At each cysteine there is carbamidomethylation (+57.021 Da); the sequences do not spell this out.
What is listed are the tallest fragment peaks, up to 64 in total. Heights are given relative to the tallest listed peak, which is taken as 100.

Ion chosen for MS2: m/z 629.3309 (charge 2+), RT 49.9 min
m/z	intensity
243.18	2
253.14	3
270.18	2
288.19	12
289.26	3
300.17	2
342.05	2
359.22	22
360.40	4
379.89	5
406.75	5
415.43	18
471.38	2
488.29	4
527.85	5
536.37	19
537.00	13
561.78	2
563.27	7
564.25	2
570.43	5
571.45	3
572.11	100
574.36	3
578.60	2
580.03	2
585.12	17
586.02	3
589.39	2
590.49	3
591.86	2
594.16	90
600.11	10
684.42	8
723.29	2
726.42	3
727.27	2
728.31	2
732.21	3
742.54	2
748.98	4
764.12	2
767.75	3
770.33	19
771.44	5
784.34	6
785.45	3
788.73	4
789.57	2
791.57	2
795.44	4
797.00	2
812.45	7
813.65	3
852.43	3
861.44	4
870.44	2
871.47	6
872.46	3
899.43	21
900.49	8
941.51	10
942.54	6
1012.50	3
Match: DAIEQGRELRA, very strong, 99%
Molecular formula: C51H88N18O19
Monoisotopic mass: 1256.6473 Da
Precursor error: -0.1 ppm
Cleavages seen: 8 of 10
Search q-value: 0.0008
Protein: Heat shock protein sti1 homolog (sti1, Q9USI5)
Protein positions: 323-333
Matched peaks: 300.17 -> b3, 359.22 -> y3, 360.40 -> y3 isotope, 415.43 -> y7 2+, 488.29 -> y4, 536.37 -> y9 2+, 572.11 -> y10 2+, 585.12 -> b10 2+, 684.42 -> y6-NH3, 770.33 -> b7, 771.44 -> b7 isotope, 812.45 -> y7-NH3, 899.43 -> b8, 900.49 -> b8 isotope, 941.51 -> y8-NH3, 942.54 -> y8-NH3 isotope, 1012.50 -> b9

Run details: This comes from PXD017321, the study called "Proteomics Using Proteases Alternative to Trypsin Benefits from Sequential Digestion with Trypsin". The sample was prepared from Schizosaccharomyces pombe OY26. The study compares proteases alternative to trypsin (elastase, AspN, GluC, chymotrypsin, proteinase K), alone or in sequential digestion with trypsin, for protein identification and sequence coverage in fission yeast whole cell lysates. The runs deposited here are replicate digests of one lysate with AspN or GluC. Sample conditions: strain: oy26; material: whole cell lysate; extract: in-gel digest with AspN. The protein sample was treated with Asp-N for digestion. Spectra were acquired by CID fragmentation; the instrument was LTQ Orbitrap Elite. Fragment masses are of low resolution, good to about 0.5 m/z.